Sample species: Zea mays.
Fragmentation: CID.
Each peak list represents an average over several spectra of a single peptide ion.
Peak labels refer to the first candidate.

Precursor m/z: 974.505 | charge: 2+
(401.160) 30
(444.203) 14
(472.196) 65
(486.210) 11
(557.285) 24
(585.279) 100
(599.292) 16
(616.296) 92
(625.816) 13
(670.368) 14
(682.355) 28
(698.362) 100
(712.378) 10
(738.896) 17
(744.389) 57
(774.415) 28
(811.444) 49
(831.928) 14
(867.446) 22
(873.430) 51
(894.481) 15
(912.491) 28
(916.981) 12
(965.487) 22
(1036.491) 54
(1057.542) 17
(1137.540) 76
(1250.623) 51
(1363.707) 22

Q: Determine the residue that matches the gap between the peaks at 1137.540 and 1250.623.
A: Spacing 113.083 -> leucine or isoleucine (L/I), residue mass 113.084.

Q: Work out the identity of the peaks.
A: y6 616.296; y7 +K 744.389; y8 +E 873.430; y9 +Y 1036.491; y10 +T 1137.540; y11 +L 1250.623; y11++ 625.816; y12 +L 1363.707; y12++ 682.355; y13++ +L 738.896; y14++ +A 774.415; y15++ +D 831.928; y16++ +A 867.446; y17++ +V 916.981; b4 401.160; b5 +A 472.196; b6 +L 585.279; b7 +L 698.362; b8 +L 811.444; b9 +T 912.491; b9-H2O 894.481; b10-H2O 1057.542; a5 444.203; a6 557.285; a7 670.368; precursor-H2O++ 965.487

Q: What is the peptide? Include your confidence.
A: DVADALLLTYEKPEASGR (99%)

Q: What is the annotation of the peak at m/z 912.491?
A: That peak, m/z 912.491, is b9: the first 9 residues (DVADALLLT), charge 1+.

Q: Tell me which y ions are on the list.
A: y6, y7, y8, y9, y10, y11, y12, y13, y14, y15, y16 and y17.

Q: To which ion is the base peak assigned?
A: The peak at m/z 698.362 is b7: the first 7 residues (DVADALL), charge 1+.

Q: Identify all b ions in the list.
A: b4, b5, b6, b7, b8 and b9.